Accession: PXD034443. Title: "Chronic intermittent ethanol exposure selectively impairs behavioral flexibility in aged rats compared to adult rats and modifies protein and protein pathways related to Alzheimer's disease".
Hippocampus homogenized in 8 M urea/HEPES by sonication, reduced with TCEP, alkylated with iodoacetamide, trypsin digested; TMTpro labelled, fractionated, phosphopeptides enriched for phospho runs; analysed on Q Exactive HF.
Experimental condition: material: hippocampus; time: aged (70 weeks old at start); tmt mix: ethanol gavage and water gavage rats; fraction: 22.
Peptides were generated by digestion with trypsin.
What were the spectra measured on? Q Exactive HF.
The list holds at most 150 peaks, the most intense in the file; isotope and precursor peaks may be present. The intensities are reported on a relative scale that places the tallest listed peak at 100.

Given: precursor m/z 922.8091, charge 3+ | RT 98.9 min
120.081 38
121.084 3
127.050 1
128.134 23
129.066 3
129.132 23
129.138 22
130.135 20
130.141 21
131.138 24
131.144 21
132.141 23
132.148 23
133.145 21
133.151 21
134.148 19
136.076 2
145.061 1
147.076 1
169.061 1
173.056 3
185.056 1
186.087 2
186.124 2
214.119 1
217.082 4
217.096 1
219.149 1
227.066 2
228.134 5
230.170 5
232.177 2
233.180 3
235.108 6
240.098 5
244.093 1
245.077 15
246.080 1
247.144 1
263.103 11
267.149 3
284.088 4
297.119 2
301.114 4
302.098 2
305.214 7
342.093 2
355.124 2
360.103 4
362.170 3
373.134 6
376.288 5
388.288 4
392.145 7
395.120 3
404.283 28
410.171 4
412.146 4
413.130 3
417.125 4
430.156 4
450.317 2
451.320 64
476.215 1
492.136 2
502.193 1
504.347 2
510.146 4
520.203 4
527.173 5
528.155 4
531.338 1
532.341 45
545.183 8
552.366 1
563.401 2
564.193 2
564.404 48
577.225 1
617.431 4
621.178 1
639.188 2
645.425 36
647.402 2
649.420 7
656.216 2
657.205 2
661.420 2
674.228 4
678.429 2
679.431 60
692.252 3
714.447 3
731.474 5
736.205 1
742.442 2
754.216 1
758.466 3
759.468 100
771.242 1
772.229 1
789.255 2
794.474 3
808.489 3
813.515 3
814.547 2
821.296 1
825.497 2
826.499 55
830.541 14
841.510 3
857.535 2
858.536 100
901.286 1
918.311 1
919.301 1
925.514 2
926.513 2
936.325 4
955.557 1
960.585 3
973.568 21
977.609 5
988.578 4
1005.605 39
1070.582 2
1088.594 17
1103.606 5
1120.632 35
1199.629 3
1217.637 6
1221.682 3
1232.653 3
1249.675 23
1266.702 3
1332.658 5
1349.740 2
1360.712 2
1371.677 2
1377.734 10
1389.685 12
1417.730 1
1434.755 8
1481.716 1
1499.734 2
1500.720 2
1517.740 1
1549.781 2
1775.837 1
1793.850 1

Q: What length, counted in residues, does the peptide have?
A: Residues: 18.

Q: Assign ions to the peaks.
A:
120.081 → immonium F
121.084 → immonium F 13C
128.134 → reporter
129.132 → reporter
129.138 → reporter
130.135 → reporter
130.141 → reporter
131.138 → reporter
131.144 → reporter
132.141 → reporter
132.148 → reporter
133.145 → reporter
133.151 → reporter
134.148 → reporter
145.061 → int(GD-CO)
173.056 → int(GD)
186.087 → int(QG)
186.124 → int(NV-CO)
214.119 → int(NV)
217.082 → int(DE-CO)
219.149 → int(VF-CO)
227.066 → int(DE-H2O)
228.134 → int(LN)
235.108 → int(FD-CO)
245.077 → int(DE)
246.080 → int(DE) 13C
247.144 → int(VF)
263.103 → int(FD)
284.088 → int(GDE-H2O)
301.114 → int(QGD)
302.098 → int(GDE)
305.214 → whole tag
342.093 → int(DED-H2O)
355.124 → int(DEQ-H2O)
360.103 → int(DED)
362.170 → int(VFD)
373.134 → int(DEQ)
376.288 → a1+
392.145 → int(FDE)
404.283 → b1+
410.171 → int(DFF)
417.125 → int(GDED)
430.156 → int(DEQG)
451.320 → y1+
476.215 → int(NVFD)
504.347 → a2+
520.203 → int(FDEQ)
532.341 → b2+
564.404 → y2+
617.431 → a3+
645.425 → b3+
661.420 → y3-H2O+
679.431 → y3+
731.474 → a4+
742.442 → b4-NH3+
759.468 → b4+
808.489 → y4-H2O+
826.499 → y4+
830.541 → a5+
841.510 → b5-NH3+
858.536 → b5+
955.557 → y5-H2O+
973.568 → y5+
977.609 → a6+
988.578 → b6-NH3+
1005.605 → b6+
1070.582 → y6-H2O+
1088.594 → y6+
1103.606 → b7-NH3+
1120.632 → b7+
1199.629 → y7-H2O+
1217.637 → y7+
1221.682 → a8+
1232.653 → b8-NH3+
1249.675 → b8+
1332.658 → y8+
1349.740 → a9+
1360.712 → b9-NH3+
1371.677 → y9-H2O+
1377.734 → b9+
1389.685 → y9+
1417.730 → b10-NH3+
1434.755 → b10+
1499.734 → y10-H2O+
1500.720 → y10-NH3+
1517.740 → y10+
1549.781 → b11+
1775.837 → b13-H2O+
1793.850 → b13+

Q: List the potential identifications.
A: [+304.2071]-VQLNVFDEQGDEDFFDLK[+304.2071]
Reliability: 0.99